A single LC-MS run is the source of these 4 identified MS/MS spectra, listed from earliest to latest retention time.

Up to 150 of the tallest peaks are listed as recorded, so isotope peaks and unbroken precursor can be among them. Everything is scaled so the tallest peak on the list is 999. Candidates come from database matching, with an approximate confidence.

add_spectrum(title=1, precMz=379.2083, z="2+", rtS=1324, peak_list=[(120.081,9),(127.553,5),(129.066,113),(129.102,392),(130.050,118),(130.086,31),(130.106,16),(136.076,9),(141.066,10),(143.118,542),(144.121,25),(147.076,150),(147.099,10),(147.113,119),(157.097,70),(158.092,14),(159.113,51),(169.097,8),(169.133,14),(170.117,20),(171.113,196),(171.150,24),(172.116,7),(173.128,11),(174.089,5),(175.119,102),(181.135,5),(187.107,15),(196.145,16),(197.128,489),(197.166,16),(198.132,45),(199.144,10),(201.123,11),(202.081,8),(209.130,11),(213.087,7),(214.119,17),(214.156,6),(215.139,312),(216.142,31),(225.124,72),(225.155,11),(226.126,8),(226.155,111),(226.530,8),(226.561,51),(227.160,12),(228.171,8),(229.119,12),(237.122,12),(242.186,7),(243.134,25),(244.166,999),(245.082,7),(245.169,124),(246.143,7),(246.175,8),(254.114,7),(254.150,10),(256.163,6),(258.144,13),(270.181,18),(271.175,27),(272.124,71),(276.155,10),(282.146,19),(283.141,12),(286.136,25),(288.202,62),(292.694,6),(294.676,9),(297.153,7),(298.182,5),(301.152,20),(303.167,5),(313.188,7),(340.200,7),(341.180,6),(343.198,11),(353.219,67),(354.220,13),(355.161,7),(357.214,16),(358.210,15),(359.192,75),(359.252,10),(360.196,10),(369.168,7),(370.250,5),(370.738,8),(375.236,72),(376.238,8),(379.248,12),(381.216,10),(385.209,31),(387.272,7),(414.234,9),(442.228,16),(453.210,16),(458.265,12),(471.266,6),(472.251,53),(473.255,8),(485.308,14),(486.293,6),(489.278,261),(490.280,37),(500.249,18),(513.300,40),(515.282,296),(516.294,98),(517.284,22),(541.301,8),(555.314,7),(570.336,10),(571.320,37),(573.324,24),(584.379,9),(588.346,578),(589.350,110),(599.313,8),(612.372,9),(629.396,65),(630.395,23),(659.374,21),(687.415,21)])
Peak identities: [(147.113, "y1+ +K"), (244.166, "y2+ +P"), (359.192, "y3+ +D"), (458.265, "y4+ +V"), (515.282, "y5+ +G"), (258.144, "y5++"), (243.134, "b2+ +EI"), (129.102, "y1-H2O+"), (130.086, "y1-NH3+"), (226.155, "y2-H2O+"), (341.180, "y3-H2O+"), (225.124, "b2-H2O+"), (282.146, "b3-H2O+"), (381.216, "b4-H2O+"), (215.139, "a2+"), (272.124, "int. GVD"), (385.209, "int. IGVD"), (130.106, "y1-H2O+ M+1"), (216.142, "a2+ M+1"), (226.126, "b2-H2O+ M+1"), (227.160, "y2-H2O+ M+1"), (245.169, "y2+ M+1"), (246.175, "y2+ M+2"), (360.196, "y3+ M+1")]
Potential peptides:
1. EIGVDPK: 98%
Modified residues: none
Matched intensity: 39%
Taxon: Fervidobacterium pennivorans
Probable co-eluting peptide: AVVNSIR (2+, m/z 379.73): b2+ 171.113, y1+ 175.119, b3+ 270.181, y2+ 288.202, y3+ 375.236, y4+ 489.278, y5+ 588.346, y6+ 687.415

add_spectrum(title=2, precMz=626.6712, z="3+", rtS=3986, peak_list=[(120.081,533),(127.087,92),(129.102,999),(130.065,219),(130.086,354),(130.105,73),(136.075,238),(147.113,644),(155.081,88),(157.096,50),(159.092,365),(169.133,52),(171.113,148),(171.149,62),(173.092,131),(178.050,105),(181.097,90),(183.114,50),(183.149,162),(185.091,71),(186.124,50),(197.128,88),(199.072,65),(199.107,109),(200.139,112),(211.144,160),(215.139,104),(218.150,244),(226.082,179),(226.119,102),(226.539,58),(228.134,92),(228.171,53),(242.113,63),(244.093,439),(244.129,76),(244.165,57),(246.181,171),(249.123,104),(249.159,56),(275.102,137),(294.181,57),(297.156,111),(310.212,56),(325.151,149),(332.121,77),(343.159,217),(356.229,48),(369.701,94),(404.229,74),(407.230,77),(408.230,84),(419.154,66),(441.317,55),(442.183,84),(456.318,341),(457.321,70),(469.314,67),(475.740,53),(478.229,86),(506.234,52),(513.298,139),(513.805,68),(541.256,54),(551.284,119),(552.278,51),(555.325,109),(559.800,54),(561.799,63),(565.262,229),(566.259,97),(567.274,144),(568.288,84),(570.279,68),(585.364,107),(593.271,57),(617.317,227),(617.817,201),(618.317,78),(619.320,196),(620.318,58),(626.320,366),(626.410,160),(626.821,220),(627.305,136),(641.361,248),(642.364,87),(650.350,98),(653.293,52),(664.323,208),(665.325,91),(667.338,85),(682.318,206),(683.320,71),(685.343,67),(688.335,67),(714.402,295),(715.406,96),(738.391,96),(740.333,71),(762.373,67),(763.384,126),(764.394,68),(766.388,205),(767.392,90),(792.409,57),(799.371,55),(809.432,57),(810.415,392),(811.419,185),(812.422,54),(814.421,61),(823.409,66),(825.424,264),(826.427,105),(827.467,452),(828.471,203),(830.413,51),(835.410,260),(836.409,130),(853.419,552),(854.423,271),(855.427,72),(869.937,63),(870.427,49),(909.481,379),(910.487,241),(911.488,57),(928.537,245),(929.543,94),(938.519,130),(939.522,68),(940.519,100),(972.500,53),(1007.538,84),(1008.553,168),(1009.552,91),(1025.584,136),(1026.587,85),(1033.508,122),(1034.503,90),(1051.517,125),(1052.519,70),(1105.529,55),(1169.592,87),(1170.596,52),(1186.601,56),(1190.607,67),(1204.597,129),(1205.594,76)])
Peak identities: [(147.113, "y1+ +K"), (246.181, "y2+ +V"), (456.318, "y4+ +PI"), (585.364, "y5+ +E"), (714.402, "y6+ +E"), (928.537, "y8+ +TL"), (1025.584, "y9+ +P"), (513.298, "y9++"), (171.113, "b2+ +IG"), (619.320, "b5+ +RYE"), (766.388, "b6+ +F"), (853.419, "b7+ +S"), (475.740, "b8++ +P"), (1051.517, "b9+ +T"), (129.102, "y1-H2O+"), (130.086, "y1-NH3+"), (228.171, "y2-H2O+"), (1008.553, "y9-NH3+"), (835.410, "b7-H2O+"), (1033.508, "b9-H2O+"), (738.391, "a6+"), (825.424, "a7+"), (310.212, "int. PIV"), (506.234, "int. GRYE"), (570.279, "int. PTLEE"), (120.081, "immonium F"), (136.075, "immonium Y"), (130.105, "y1-H2O+ M+1"), (457.321, "y4+ M+1"), (513.805, "y9++ M+1"), (620.318, "b5+ M+1"), (715.406, "y6+ M+1"), (767.392, "b6+ M+1"), (826.427, "a7+ M+1"), (836.409, "b7-H2O+ M+1"), (854.423, "b7+ M+1"), (855.427, "b7+ M+2"), (929.543, "y8+ M+1"), (1009.552, "y9-NH3+ M+1"), (1026.587, "y9+ M+1"), (1034.503, "b9-H2O+ M+1"), (1052.519, "b9+ M+1")]
Potential peptides:
1. IGRYEFSPTLEEPIVK: 99%
Modified residues: none
Matched intensity: 39%
Taxon: Fervidobacterium pennivorans

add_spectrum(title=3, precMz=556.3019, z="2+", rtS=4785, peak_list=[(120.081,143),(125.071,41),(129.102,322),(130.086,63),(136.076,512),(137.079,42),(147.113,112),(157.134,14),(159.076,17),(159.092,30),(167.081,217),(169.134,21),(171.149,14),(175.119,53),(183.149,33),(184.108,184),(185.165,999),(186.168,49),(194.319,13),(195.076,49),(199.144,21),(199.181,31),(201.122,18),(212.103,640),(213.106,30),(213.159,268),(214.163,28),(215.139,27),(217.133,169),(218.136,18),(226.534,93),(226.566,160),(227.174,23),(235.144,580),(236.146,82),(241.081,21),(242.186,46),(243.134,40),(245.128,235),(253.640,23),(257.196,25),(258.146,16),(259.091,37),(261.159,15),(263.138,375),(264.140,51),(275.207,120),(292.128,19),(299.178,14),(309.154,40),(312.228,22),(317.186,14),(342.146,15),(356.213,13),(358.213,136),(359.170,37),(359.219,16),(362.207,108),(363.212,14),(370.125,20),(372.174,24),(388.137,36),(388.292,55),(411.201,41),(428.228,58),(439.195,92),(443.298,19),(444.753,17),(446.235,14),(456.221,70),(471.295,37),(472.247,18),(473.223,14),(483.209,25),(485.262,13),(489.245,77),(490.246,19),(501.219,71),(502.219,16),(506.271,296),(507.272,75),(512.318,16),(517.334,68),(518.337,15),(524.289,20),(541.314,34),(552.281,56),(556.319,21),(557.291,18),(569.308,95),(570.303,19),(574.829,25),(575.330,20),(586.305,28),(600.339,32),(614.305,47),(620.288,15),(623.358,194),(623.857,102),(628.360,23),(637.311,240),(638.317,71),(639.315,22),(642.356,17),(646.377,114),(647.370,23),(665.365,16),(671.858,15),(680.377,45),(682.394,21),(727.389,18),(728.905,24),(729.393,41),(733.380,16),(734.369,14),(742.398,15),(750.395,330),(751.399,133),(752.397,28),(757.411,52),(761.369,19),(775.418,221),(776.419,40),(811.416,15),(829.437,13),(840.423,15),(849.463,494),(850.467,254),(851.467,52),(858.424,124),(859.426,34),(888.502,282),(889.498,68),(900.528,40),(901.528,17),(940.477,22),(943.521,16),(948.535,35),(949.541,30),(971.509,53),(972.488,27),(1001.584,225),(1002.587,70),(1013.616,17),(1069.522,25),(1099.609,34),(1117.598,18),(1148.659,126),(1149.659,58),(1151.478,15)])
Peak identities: [(175.119, "y1+ +R"), (506.271, "y4+ +PFS"), (253.640, "y4++"), (637.311, "y5+ +M"), (750.395, "y6+ +L"), (849.463, "y7+ +V"), (948.535, "y8+ +V"), (263.138, "b2+ +YV"), (362.207, "b3+ +V"), (489.245, "y4-NH3+"), (620.288, "y5-NH3+"), (245.128, "b2-H2O+"), (235.144, "a2+"), (312.228, "int. VVL"), (120.081, "immonium F"), (136.076, "immonium Y"), (137.079, "immonium Y M+1"), (236.146, "a2+ M+1"), (264.140, "b2+ M+1"), (363.212, "b3+ M+1"), (490.246, "y4-NH3+ M+1"), (507.272, "y4+ M+1"), (638.317, "y5+ M+1"), (639.315, "y5+ M+2"), (751.399, "y6+ M+1"), (752.397, "y6+ M+2"), (850.467, "y7+ M+1"), (851.467, "y7+ M+2"), (949.541, "y8+ M+1")]
Potential peptides:
1. YVVLMPFSR: 99%
Modified residues: none
Matched intensity: 36%
Taxon: Fervidobacterium pennivorans
Probable co-eluting peptide: IVPNPFLLEEEIKK (3+, m/z 556.99): y1+ 147.113, b2+ 213.159, y2+ 275.207, y3+ 388.292, y4+ 517.334, y5+ 646.377, y6+ 775.418, y7+ 888.502, y8+ 1001.584, y9+ 1148.659

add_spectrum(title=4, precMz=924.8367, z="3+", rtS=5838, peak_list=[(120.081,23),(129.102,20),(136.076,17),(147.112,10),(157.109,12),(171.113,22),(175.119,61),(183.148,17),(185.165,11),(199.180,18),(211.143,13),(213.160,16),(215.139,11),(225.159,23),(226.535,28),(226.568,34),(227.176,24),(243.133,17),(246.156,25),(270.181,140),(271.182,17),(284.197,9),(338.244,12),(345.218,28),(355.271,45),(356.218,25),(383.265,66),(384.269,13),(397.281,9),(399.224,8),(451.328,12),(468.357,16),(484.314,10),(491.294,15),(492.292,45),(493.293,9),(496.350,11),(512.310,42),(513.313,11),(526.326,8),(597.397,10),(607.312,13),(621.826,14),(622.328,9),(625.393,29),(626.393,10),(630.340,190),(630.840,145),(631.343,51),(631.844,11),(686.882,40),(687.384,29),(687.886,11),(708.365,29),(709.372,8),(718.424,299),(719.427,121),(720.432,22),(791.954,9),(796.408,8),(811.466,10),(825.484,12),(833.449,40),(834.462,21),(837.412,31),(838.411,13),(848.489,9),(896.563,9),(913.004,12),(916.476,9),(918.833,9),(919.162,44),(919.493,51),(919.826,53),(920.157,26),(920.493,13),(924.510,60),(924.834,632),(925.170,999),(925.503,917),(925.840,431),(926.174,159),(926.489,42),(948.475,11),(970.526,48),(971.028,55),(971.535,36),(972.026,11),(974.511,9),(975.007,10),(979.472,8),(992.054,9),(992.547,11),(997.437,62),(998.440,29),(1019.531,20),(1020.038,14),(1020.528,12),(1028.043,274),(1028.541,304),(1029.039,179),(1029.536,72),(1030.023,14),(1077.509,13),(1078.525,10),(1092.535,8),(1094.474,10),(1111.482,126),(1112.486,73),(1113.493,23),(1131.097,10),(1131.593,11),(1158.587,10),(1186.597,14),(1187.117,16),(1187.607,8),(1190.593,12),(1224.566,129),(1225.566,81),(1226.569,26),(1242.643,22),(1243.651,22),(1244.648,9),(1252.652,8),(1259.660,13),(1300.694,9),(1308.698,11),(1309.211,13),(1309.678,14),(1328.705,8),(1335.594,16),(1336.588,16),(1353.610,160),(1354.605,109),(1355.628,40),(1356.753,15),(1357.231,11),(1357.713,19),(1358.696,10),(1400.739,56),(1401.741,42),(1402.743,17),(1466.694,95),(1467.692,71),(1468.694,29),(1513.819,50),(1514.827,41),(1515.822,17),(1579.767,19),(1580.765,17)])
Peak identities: [(175.119, "y1+ +R"), (718.424, "y6+"), (833.449, "y7+ +D"), (948.475, "y8+ +D"), (1077.509, "y9+ +E"), (1190.593, "y10+ +L"), (1400.739, "y12+ +PI"), (1513.819, "y13+ +I"), (974.511, "y16++ +RYD"), (1131.097, "y19++ +IAE"), (1308.698, "y22++ +LIE"), (512.310, "b4+"), (625.393, "b5+ +I"), (825.484, "b7+ +AE"), (491.294, "b8++ +R"), (1259.660, "b10+ +YD"), (630.340, "b10++"), (686.882, "b11++ +I"), (791.954, "b13++ +PI"), (848.489, "b14++ +L"), (913.004, "b15++ +E"), (970.526, "b16++ +D"), (1028.043, "b17++ +D"), (1186.597, "b20++ +PYG"), (157.109, "y1-H2O+"), (1030.023, "y17-H2O++"), (1187.117, "y20-NH3++"), (1243.651, "y21-NH3++"), (1242.643, "b10-NH3+"), (621.826, "b10-NH3++"), (1019.531, "b17-NH3++"), (918.833, "precursor-H2O+++"), (919.162, "precursor-NH3+++"), (924.834, "precursor+++"), (171.113, "int. GL"), (183.148, "int. IP-CO"), (199.180, "int. LI-CO"), (211.143, "int. IP"), (215.139, "int. IE-CO"), (227.176, "int. LI"), (243.133, "int. IE"), (284.197, "int. GLL"), (356.218, "int. LIE"), (136.076, "immonium Y"), (513.313, "b4+ M+1"), (622.328, "b10-NH3++ M+1"), (626.393, "b5+ M+1"), (630.840, "b10++ M+1"), (631.343, "b10++ M+2"), (631.844, "b10++ M+3"), (687.384, "b11++ M+1"), (687.886, "b11++ M+2"), (719.427, "y6+ M+1"), (720.432, "y6+ M+2"), (919.493, "precursor-NH3+++ M+1"), (919.826, "precursor-NH3+++ M+2"), (920.157, "precursor-NH3+++ M+3"), (925.170, "precursor+++ M+1"), (925.503, "precursor+++ M+2"), (925.840, "precursor+++ M+3"), (971.028, "b16++ M+1"), (971.535, "b16++ M+2"), (975.007, "y16++ M+1"), (1020.038, "b17-NH3++ M+1"), (1028.541, "b17++ M+1"), (1029.039, "b17++ M+2"), (1029.536, "b17++ M+3"), (1131.593, "y19++ M+1"), (1401.741, "y12+ M+1"), (1402.743, "y12+ M+2"), (1514.827, "y13+ M+1"), (1515.822, "y13+ M+2")]
Potential peptides:
1. RLIEIAERYDIPILEDDPYGLLR: 99%
Modified residues: none
Matched intensity: 71%
Taxon: Fervidobacterium pennivorans

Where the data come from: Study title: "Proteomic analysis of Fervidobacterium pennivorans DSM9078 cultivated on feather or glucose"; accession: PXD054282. The sample was sourced from Fervidobacterium pennivorans DSM 9078. Recorded for this sample: strain: DSM 9078; genome: CP003260. Proteolysis: trypsin. The experiment used Orbitrap Exploris 480 as its mass spectrometer.